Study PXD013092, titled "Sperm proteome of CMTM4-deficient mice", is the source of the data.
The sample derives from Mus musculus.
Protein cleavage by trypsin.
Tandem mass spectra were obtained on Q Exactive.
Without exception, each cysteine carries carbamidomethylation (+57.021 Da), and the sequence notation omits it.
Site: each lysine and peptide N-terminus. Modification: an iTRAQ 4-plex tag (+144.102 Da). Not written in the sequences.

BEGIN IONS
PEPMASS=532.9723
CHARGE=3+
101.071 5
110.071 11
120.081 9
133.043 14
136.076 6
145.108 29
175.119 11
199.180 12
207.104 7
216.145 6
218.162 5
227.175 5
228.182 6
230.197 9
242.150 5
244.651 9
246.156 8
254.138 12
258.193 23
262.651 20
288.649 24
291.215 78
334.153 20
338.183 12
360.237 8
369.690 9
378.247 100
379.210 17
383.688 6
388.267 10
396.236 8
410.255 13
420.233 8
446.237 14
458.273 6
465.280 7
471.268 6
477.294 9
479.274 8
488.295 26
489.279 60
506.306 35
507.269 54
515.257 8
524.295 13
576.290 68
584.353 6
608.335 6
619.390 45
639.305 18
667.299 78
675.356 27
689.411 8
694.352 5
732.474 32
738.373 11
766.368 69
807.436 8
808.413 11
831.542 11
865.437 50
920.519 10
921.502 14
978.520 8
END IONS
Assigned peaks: y1+ at 291.215, y2+ at 378.247, y3+ at 506.306, y4+ at 619.390, y5+ at 732.474, y6+ at 831.542, b1+ at 216.145, b2+ at 379.210, b3+ at 507.269, b4+ at 667.299, b5+ at 766.368, b6+ at 865.437, b7+ at 978.520, y2-H2O+ at 360.237, y3-H2O+ at 488.295, y3-NH3+ at 489.279, y3-H2O++ at 244.651, a3+ at 479.274, a4+ at 639.305, a5+ at 738.373, internal-LL-CO at 199.180, internal-LL at 227.175, internal-LQ at 242.150, immonium Q at 101.071, immonium C(cam) at 133.043, immonium Y at 136.076, tag ion at 145.108
Top hit: AYQCVVLLQSK
Posterior probability: 99%
Alternatives: nothing close
PTMs: only the fixed ones; Formula: C66[13C]6H121N17[15N]2O19S; Theoretical neutral mass: 1595.8949 Da; From protein: Arginine--tRNA ligase, cytoplasmic (Rars1, Q9D0I9); Protein's organism: Mus musculus; Measured neutral mass: 1595.895 Da; Residues whose order the peaks leave open: none